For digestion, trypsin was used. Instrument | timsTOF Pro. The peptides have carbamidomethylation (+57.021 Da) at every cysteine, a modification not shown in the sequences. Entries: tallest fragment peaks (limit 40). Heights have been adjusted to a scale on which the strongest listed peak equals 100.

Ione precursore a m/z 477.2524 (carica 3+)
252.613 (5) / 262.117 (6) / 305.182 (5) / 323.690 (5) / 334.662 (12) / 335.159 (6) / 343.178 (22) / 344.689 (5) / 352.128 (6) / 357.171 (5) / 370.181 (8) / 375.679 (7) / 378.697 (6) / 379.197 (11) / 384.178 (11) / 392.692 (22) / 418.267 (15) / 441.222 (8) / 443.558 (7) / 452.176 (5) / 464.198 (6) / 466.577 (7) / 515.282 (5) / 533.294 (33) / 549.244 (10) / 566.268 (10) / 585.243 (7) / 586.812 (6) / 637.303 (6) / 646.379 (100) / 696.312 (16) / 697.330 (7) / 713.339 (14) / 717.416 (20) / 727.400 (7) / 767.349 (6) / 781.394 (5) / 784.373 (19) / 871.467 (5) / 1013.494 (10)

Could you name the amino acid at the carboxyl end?
K (lysine).

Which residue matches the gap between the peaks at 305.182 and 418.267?
The distance between the peaks is 113.085, which fits the residue mass of leucine or isoleucine (L/I), 113.084.

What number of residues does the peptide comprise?
Residue count: 13.

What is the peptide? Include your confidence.
KEHGNFALDLASK (prob. 99%)

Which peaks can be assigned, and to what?
m/z 646.379: y6
m/z 533.294: y5
m/z 392.692: b7^2
m/z 717.416: y7
m/z 784.373: b7
m/z 696.312: b6-17
m/z 418.267: y4
m/z 713.339: b6
m/z 384.178: b7-17^2
m/z 549.244: b5-17
m/z 566.268: b5
m/z 586.812: y11^2
m/z 767.349: b7-17
m/z 262.117: int NF
m/z 515.282: y5-18
m/z 305.182: y3
m/z 323.690: y6^2
m/z 357.171: b6^2

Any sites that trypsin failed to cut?
Missed cleavages: 1; C-terminal to K1.

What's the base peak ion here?
m/z 646.379 corresponds to y6, i.e. the last 6 residues (LDLASK), charge 1+.

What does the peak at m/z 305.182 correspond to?
Peak at m/z 305.182, assigned y3: the last 3 residues (ASK), charge 1+.

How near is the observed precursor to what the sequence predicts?
Theoretical m/z 477.2527; mass error -0.5 ppm.